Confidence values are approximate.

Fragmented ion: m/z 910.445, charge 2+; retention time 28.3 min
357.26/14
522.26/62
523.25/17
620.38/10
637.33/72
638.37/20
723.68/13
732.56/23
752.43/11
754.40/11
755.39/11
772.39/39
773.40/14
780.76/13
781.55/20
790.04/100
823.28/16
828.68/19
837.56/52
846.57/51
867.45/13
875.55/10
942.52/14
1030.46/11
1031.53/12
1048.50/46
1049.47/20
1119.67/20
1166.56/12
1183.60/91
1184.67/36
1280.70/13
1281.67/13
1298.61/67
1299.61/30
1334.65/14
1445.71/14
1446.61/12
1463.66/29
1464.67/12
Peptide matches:
#1 KLN[Deamidated]ESQAPKADN[Deamidated]NFNK (95%)
Formula: C77H122N22O29
Bond coverage: 10 of 15
Protein match: Immunoglobulin G-binding protein A (spa, P38507)
Residues: 145-160
Neutral mass: 1818.875 Da
Fragment ions:
- 357.26: b3
- 522.26: y4
- 523.25: y4 isotope
- 637.33: y5
- 638.37: y5 isotope
- 732.56: y13^2+
- 752.43: y6
- 754.40: b7-H2O
- 772.39: b7
- 773.40: b7 isotope
- 790.04: y14^2+
- 823.28: y7
- 837.56: b15^2+ or y15-H2O^2+
- 846.57: y15^2+
- 1030.46: y9-H2O
- 1031.53: y9-NH3
- 1048.50: y9
- 1049.47: y9 isotope
- 1119.67: y10
- 1166.56: b11-NH3
- 1183.60: b11
- 1184.67: b11 isotope
- 1280.70: b12-H2O
- 1281.67: b12-H2O isotope
- 1298.61: b12
- 1299.61: b12 isotope
- 1334.65: y12
- 1445.71: y13-H2O
- 1463.66: y13
- 1464.67: y13 isotope

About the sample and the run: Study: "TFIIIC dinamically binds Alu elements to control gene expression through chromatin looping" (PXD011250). The specimen is from Homo sapiens. Sample details: extract: chromatin immunoprecipitation, on-bead tryptic digest. Digestion: trypsin. Precursors were fragmented using CID; instrument: LTQ Orbitrap Velos. Low-resolution MS/MS; allow 0.5 m/z on fragment masses.